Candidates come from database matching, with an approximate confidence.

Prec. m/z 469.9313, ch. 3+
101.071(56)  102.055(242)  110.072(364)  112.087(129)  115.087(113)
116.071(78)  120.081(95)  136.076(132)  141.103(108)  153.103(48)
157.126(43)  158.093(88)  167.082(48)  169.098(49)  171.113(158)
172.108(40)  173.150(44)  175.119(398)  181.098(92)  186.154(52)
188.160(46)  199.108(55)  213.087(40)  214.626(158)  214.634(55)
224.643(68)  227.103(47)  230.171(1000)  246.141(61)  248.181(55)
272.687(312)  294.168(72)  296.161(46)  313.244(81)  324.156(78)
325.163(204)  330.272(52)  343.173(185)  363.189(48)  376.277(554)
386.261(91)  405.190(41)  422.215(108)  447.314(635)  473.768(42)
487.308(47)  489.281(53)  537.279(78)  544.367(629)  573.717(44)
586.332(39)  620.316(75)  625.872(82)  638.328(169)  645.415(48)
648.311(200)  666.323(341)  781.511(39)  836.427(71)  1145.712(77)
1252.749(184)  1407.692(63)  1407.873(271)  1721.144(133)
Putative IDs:
  EGRPPEPTPAK(tmt), probability 99%
Chemical formula: C59[13C]4H103N16[15N]O19
Theoretical neutral mass: 1406.7721 Da
Share of listed intensity explained: 54%
Backbone bonds with an ion: 7 of 10
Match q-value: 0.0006
Protein's organism: Homo sapiens
Residues the ladder does not order: E1-R3
Peak identities: 102.055 = a_1 | 112.087 = imm(R-NH3) | 230.171 = cleaved tag | 272.687 = y_3++ | 296.161 = internal-PTP | 324.156 = internal-PPE | 325.163 = b_3-H2O | 343.173 = b_3 | 376.277 = y_1 | 422.215 = b_4-H2O | 447.314 = y_2 | 537.279 = b_5 | 544.367 = y_3 | 638.328 = a_6 | 645.415 = y_4 | 648.311 = b_6-H2O | 666.323 = b_6

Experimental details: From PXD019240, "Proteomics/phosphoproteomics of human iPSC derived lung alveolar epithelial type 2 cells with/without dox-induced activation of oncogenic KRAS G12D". Material from Homo sapiens was analysed. Sample conditions: strain: iPSC line with NKX2-1 GFP and SFTPC tdTomato reporters; material: iPSC-derived alveolar epithelial type 2 cells; genotype: doxycycline-inducible KRAS G12D in AAVS1; extract: whole proteome; tmt mix: doxycycline vs vehicle. The protein sample was treated with trypsin for digestion. Which instrument? Q Exactive HF-X. Multiply charged fragments may be listed at their singly charged m/z, since the data were charge-deconvoluted.